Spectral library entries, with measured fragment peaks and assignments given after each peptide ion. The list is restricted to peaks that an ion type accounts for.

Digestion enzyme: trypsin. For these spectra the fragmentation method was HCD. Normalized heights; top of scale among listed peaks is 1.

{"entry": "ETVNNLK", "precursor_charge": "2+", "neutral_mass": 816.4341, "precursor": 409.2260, "peak_mz": [147.113, 203.102, 213.087, 214.118, 229.093, 260.197, 294.179, 328.161, 342.176, 357.212, 374.240, 471.255, 488.282, 570.327, 587.349, 688.401], "abundance": [1.000, 0.028, 0.116, 0.069, 0.189, 0.359, 0.075, 0.112, 0.084, 0.032, 0.164, 0.190, 0.679, 0.030, 0.347, 0.065], "ion": ["y1", "a2", "b2-H2O", "internal-VN", "internal-NN", "y2", "y5++", "internal-VNN", "internal-NNL", "y3-NH3", "y3", "y4-NH3", "y4", "y5-NH3", "y5", "y6"]}
Match confidence: confident

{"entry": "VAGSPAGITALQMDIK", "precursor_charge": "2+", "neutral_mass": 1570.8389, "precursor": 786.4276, "peak_mz": [141.102, 143.117, 145.061, 147.112, 169.097, 171.113, 216.097, 226.118, 228.134, 260.196, 287.171, 297.156, 313.151, 315.165, 339.203, 375.225, 506.265, 511.288, 629.347, 634.320, 747.405, 818.447, 919.490, 1032.578, 1089.594, 1160.643, 1257.684, 1401.733], "abundance": [0.135, 0.201, 0.063, 0.150, 0.195, 0.457, 0.069, 0.312, 0.268, 0.206, 0.125, 0.120, 0.119, 0.242, 0.194, 0.058, 0.186, 0.063, 0.512, 0.271, 0.273, 0.307, 1.000, 0.140, 0.581, 0.370, 0.856, 0.170], "ion": ["internal-PA-CO", "a2", "internal-GS", "y1", "internal-PA", "b2", "internal-AGS", "internal-PAG", "b3", "y2", "a4", "b4-H2O", "internal-AGSP", "b4", "internal-PAGI", "y3", "y4", "internal-PAGITA", "y12++", "y5", "y6", "y7", "y8", "y9", "y10", "y11", "y12", "y14"]}
Match confidence: confident